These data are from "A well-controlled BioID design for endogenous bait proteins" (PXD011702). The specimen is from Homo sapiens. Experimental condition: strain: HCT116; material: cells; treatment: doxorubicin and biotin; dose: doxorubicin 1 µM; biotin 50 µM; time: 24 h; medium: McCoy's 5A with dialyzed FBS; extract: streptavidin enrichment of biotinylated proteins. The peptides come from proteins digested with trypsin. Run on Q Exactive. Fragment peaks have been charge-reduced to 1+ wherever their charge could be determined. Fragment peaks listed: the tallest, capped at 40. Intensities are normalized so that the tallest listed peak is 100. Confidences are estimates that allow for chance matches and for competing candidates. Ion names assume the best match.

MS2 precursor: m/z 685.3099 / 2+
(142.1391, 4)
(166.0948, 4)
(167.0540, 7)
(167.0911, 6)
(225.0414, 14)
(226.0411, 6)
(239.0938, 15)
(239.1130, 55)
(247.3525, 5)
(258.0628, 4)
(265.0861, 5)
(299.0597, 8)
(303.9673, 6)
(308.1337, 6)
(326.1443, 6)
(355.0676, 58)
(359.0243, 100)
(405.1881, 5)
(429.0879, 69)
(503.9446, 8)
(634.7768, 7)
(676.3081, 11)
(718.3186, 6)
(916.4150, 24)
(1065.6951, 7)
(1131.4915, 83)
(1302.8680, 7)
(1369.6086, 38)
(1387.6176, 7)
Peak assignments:
* 239.1130 = b2
* 308.1337 = b3-H2O
* 326.1443 = b3
* 634.7768 = y12++
* 676.3081 = prec-H2O++
* 916.4150 = y9
* 1131.4915 = y11
* 1369.6086 = prec
Interpretation: THSQGGYGSQGYK
Assignment confidence: probable, 90%
PTMs: none
Elemental formula: C58H84N18O21
Precursor error: -0.4 ppm
Bond coverage: 4 of 12
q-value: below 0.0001
Protein match: Phenylalanine--tRNA ligase alpha subunit (FARSA, Q9Y285)
Organism: Homo sapiens
Precursor neutral mass: 1368.605 Da